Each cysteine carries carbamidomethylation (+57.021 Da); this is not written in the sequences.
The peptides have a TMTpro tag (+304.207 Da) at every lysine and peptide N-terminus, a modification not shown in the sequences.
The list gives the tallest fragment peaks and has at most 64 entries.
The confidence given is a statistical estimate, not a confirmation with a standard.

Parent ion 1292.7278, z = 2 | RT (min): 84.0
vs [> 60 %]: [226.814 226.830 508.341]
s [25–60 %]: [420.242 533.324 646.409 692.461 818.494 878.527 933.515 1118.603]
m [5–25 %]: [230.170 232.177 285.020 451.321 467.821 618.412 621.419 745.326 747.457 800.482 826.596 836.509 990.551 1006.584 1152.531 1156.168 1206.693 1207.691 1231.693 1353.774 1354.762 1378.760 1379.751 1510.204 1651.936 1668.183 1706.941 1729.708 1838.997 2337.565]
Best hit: DLLTAN[Deamidated]GQIFTVQGEAIGK [very strong]
Molecular formula: C103[13C]14H192N24[15N]4O36
Calculated monoisotopic mass: 2583.4405 Da
Precursor mass error: +0.2 ppm
Cleavages seen: 16 of 18
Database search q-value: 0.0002
Protein: Malate dehydrogenase (mdh, P61973)
Protein positions: 102-120
Measured neutral mass: 2583.441 Da
Peak labels: 420.24: b1; 451.32: y1; 508.34: y2; 533.32: b2; 618.41: a3; 621.42: y3; 646.41: b3; 692.46: y4; 747.46: b4; 800.48: b5-H2O; 818.49: b5; 878.53: y6; 933.52: b6; 990.55: b7; 1006.58: y7; 1118.60: b8; 1206.69: y9; 1207.69: y9 M+1; 1231.69: b9; 1353.77: y10; 1378.76: b10; 1379.75: b10 M+1; 1651.94: y13; 1706.94: b13

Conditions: Protein digestion was performed with trypsin. Data were collected on Orbitrap Fusion Lumos.